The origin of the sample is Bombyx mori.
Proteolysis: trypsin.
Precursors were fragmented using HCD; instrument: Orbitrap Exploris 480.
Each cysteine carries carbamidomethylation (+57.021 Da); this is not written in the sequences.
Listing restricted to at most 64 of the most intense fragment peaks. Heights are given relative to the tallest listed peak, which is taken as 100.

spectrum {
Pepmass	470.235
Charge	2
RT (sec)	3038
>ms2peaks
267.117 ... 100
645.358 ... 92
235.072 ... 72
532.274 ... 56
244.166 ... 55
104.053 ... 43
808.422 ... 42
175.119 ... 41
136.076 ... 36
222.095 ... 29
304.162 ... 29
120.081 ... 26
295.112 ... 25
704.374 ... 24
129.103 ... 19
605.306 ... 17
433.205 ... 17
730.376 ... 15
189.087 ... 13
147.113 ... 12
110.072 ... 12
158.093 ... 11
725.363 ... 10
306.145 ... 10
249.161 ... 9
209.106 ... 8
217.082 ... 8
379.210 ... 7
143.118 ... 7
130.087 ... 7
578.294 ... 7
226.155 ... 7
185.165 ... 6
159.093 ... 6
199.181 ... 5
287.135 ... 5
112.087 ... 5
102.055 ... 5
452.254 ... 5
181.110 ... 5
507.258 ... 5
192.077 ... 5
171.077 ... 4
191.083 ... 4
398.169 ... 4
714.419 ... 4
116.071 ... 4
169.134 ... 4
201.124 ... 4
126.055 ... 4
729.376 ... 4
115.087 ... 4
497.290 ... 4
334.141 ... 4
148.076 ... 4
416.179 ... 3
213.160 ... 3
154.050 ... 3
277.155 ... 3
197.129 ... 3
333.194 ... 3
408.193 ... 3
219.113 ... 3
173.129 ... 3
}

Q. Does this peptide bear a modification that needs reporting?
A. No modification to report.

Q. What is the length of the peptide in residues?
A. Peptide length = 7 residues.

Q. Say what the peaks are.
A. 175.119 y1 +R, 304.162 y2 +E, 433.205 y3 +E, 532.274 y4 +V, 645.358 y5 +I, 808.422 y6 +Y, 295.112 b2 +MY, 408.193 b3 +I, 158.093 y1-NH3, 287.135 y2-NH3, 416.179 y3-NH3, 267.117 a2, 185.165 int IV-CO, 213.160 int IV, 249.161 int YI-CO, 277.155 int YI, 102.055 Imm-E, 104.053 Imm-M, 112.087 Imm-R-NH3, 136.076 Imm-Y

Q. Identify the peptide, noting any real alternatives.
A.
* MYIVEER (99%)

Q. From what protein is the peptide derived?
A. Inorganic pyrophosphatase (A0A8R2AGM7), residues 47 to 53 (shared; other genes: 1).

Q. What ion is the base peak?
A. The ion a2 accounts for m/z 267.117: the first 2 residues (MY), charge 1+, minus CO.